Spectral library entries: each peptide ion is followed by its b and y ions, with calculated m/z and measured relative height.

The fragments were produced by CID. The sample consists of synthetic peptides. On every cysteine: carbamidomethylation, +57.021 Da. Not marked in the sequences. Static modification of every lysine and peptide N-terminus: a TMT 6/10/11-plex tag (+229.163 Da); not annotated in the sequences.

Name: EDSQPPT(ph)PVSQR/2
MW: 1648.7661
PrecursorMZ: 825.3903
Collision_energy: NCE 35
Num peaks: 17
303.178 1 y(2)
359.213 3 b(1)
390.210 6 y(3)
474.240 24 b(2)
489.278 1 y(4)
545.258 1 y(9)++
561.272 4 b(3)
586.331 100 y(5)
689.330 55 b(4)
767.345 55 y(6)
786.383 20 b(5)
864.398 6 y(7)
883.436 2 b(6)
961.450 34 y(8)
1064.450 2 b(7)
1176.541 11 y(10)
1260.571 5 b(9)

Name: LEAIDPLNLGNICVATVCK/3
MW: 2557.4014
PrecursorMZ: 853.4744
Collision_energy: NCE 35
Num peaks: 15
376.276 5 y(1)
536.306 100 y(2)
635.375 9 y(3)
656.418 5 b(4)
732.399 2 y(11)++
736.422 11 y(4)
771.445 9 b(5)
789.421 2 y(12)++
807.460 12 y(5)
906.528 4 y(6)
981.582 4 b(7)
1066.559 12 y(7)
1095.625 4 b(8)
1208.709 5 b(9)
1492.857 7 b(12)

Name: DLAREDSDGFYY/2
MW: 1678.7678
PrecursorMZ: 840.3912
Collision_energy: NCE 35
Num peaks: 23
345.197 18 b(1)
458.281 5 b(2)
465.248 29 b(6)++
508.764 6 b(7)++
529.318 6 b(3)
549.234 1 y(4)
566.278 100 b(8)++
576.236 2 y(9)++
594.788 10 b(9)++
611.754 1 y(10)++
664.261 1 y(5)
668.323 38 b(10)++
685.419 4 b(4)
749.854 58 b(11)++
751.293 7 y(6)
814.462 3 b(5)
929.489 13 b(6)
1131.548 6 b(8)
1151.464 2 y(9)
1188.569 3 b(9)
1222.501 3 y(10)
1335.638 28 b(10)
1498.701 1 b(11)

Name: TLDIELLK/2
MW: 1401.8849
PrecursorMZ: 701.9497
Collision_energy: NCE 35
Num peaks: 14
331.218 13 b(1)
376.276 67 y(1)
444.302 11 b(2)
489.360 44 y(2)
559.329 100 b(3)
602.444 45 y(3)
672.413 18 b(4)
731.486 22 y(4)
801.456 33 b(5)
844.570 82 y(5)
914.540 25 b(6)
959.597 20 y(6)
1027.624 21 b(7)
1072.682 17 y(7)

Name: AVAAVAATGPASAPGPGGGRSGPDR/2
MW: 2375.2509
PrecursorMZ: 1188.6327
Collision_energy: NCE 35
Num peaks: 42
400.276 13 b(2)
444.220 4 y(4)
471.313 21 b(3)
531.252 8 y(5)
542.350 38 b(4)
641.418 41 b(5)
712.456 40 b(6)
746.866 1 y(17)++
783.493 38 b(7)
797.390 1 y(18)++
801.396 2 y(8)
832.909 1 y(19)++
868.427 4 y(20)++
884.540 29 b(8)
917.961 7 y(21)++
923.510 20 b(20)++
941.562 11 b(9)
953.480 6 y(22)++
955.470 2 y(10)
967.026 2 b(21)++
988.998 6 y(23)++
995.537 5 b(22)++
1038.615 5 b(10)
1101.577 100 b(24)++
1109.545 24 y(12)
1180.582 4 y(13)
1196.684 10 b(12)
1267.614 14 y(14)
1364.774 1 b(14)
1421.795 5 b(15)
1435.704 4 y(16)
1492.725 5 y(17)
1575.869 5 b(17)
1593.773 3 y(18)
1632.891 2 b(18)
1664.810 3 y(19)
1689.912 2 b(19)
1735.847 1 y(20)
1846.013 14 b(20)
1905.953 2 y(22)
1933.045 7 b(21)
1990.067 2 b(22)